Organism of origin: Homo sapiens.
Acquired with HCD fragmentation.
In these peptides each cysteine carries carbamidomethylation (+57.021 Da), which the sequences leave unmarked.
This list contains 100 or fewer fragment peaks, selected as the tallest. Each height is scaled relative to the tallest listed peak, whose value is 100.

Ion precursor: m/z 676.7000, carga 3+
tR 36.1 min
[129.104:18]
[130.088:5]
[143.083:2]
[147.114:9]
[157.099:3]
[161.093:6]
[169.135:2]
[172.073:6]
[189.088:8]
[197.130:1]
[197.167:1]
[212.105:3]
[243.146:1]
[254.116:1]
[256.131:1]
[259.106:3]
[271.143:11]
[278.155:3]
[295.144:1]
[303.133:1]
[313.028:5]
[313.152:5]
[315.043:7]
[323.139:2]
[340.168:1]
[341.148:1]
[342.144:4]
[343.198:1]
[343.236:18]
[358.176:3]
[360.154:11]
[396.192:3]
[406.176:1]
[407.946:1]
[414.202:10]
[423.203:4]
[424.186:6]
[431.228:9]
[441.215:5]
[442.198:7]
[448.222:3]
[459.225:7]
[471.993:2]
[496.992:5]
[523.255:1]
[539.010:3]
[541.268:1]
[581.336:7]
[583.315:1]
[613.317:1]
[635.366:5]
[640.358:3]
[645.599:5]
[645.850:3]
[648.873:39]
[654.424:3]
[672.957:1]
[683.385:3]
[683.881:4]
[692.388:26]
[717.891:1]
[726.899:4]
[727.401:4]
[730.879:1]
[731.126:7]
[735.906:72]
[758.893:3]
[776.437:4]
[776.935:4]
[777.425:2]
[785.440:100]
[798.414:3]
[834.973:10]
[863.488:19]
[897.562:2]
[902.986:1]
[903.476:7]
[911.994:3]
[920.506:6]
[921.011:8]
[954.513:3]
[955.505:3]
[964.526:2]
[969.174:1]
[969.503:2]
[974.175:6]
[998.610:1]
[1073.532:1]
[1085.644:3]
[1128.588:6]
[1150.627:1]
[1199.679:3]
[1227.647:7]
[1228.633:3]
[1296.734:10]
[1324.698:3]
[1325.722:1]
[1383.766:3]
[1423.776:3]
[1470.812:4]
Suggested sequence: TSNGVVSSPNSTSRPTLPVK
Assignment confidence: almost certain, 99%
Calculated monoisotopic mass: 2027.0647 Da
Precursor error: +6.6 ppm
Neutral mass: 2027.078 Da
Residues whose order the peaks leave open: T1-S2, S13-R14, P15-L17, P18-V19
Peak labels:
mz,ion
147.114,y1
343.236,y3
654.424,y6
897.562,y8
998.610,y9
1085.644,y10
1199.679,y11
1296.734,y12
648.873,y12++
1383.766,y13
692.388,y13++
1470.812,y14
735.906,y14++
785.440,y15++
834.973,y16++
863.488,y17++
920.506,y18++
189.088,b2
303.133,b3
360.154,b4
459.225,b5
129.104,y1-H2O
130.088,y1-NH3
640.358,y12-NH3++
683.385,y13-H2O++
683.881,y13-NH3++
726.899,y14-H2O++
727.401,y14-NH3++
776.437,y15-H2O++
776.935,y15-NH3++
911.994,y18-NH3++
955.505,y19-NH3++
342.144,b4-H2O
441.215,b5-H2O
442.198,b5-NH3
541.268,b6-NH3
161.093,a2
431.228,a5
157.099,int. GV
169.135,int. PV-CO
172.073,int. NG
197.130,int. PV
212.105,int. PN
259.106,int. SNG
271.143,int. NGV
343.198,int. GVVS
358.176,int. SNGV
921.011,y18++ isotope